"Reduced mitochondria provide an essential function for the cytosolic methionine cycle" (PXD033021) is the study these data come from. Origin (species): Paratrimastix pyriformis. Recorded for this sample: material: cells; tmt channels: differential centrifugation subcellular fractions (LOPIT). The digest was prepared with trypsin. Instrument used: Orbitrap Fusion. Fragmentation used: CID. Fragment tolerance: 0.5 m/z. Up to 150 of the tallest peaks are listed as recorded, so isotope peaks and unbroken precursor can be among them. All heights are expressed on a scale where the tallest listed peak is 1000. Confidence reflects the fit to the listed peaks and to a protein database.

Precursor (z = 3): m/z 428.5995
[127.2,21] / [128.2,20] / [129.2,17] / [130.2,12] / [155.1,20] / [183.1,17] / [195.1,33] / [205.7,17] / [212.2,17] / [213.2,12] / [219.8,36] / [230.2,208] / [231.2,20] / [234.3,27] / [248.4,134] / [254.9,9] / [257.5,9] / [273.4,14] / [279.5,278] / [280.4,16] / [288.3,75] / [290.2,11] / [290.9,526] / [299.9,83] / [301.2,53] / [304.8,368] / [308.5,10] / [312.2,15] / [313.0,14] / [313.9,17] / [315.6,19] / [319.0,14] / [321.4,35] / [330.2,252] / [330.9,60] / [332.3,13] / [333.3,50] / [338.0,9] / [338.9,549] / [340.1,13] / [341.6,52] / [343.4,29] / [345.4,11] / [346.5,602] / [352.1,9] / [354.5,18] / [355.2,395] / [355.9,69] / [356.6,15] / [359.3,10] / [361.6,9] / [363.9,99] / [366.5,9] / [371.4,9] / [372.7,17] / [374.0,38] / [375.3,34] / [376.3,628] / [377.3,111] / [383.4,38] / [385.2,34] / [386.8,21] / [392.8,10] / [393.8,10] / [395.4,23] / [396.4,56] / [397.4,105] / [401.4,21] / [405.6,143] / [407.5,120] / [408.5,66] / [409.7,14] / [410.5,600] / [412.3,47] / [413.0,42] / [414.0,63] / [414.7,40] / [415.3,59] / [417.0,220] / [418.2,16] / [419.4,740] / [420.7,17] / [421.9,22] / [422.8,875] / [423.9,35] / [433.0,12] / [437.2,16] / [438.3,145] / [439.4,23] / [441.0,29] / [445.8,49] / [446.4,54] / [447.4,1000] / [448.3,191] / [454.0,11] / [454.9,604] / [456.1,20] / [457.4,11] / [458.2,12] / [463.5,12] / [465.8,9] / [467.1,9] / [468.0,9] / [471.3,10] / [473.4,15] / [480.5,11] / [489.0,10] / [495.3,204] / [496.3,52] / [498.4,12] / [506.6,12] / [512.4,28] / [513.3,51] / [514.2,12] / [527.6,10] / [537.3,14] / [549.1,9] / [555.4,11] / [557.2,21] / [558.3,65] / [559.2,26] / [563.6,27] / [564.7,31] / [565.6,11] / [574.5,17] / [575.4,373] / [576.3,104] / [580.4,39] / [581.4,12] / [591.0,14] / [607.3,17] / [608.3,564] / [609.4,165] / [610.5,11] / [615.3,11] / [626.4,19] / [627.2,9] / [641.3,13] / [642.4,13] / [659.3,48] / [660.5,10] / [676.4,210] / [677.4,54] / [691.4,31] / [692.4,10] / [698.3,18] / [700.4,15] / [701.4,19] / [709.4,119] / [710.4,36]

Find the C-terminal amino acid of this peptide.
K, lysine.

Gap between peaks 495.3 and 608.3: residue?
Gap 113.0: leucine or isoleucine (L/I), residue mass 113.1.

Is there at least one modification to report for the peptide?
Yes. Modification list: a TMT 6/10/11-plex tag on the N-terminus and a TMT 6/10/11-plex tag on K8.

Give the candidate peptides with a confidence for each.
* [TMT6plex]-AHGITQAK[TMT6plex] - 99%

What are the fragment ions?
y2 = 447.4, precursor-H2O(3+) = 422.8, b6(2+) = 419.4, y1 = 376.3, b7(2+) = 454.9, b4 = 608.3, y4(2+) = 338.9, b5(2+) = 355.2, y3 = 575.4, b4(2+) = 304.8, y4-NH3(2+) or y4-H2O(2+) = 330.2, y4 = 676.4, b3 = 495.3, y2 13C = 448.3, b4 13C = 609.4, b2 = 438.3, b3(2+) = 248.4, b5 = 709.4, y1 13C = 377.3, y3 13C = 576.3, y4 13C = 677.4, b1 = 301.2, b3 13C = 496.3, b5 13C = 710.4, b2 13C = 439.4

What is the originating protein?
Aconitate hydratase, mitochondrial (PAPYR_5378, A0ABQ8UQ67), residues 384 to 391; number of other genes with the same peptide: 1.